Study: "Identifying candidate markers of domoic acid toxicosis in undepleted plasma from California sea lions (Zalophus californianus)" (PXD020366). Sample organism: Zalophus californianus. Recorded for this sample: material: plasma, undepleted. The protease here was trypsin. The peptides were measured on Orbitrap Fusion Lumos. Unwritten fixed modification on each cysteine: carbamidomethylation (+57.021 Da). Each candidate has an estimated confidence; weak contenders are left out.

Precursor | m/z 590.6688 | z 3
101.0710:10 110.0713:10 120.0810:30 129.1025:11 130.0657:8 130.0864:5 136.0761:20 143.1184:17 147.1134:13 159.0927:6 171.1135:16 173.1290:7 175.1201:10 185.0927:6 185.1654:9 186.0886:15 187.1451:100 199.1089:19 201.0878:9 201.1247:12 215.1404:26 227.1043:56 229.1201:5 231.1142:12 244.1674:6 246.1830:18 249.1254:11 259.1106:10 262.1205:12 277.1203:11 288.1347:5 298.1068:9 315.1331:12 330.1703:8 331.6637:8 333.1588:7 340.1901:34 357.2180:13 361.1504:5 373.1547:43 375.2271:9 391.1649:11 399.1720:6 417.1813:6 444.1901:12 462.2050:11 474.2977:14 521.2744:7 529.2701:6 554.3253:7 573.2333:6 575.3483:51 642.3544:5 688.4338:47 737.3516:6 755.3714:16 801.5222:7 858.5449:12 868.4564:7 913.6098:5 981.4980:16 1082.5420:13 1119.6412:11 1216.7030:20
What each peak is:
129.1025	y1-H2O
130.0864	y1-NH3
147.1134	y1
187.1451	a2
215.1404	b2
246.1830	y2
330.1703	int(TVE)
340.1901	int(LPE)
357.2180	y3-H2O
375.2271	y3
474.2977	y4
529.2701	int(PSSSGL)
554.3253	b5
575.3483	y5
688.4338	y6
801.5222	y7
858.5449	y8
1119.6412	y11
1216.7030	y12
Peptide: TLPELPSSSGLITVEVK (very high, 99%)
Modifications: none
Elemental formula: C79H136N18O27
Theoretical neutral mass: 1768.9822 Da
Error: +1.3 ppm
Explained intensity: 43%
Bond coverage: 11 of 16
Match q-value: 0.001
From protein: Pregnancy zone protein-like isoform X1 (LOC113922136, A0A6J2D000)
Location: 89-105
Specificity: one end was not made by the enzyme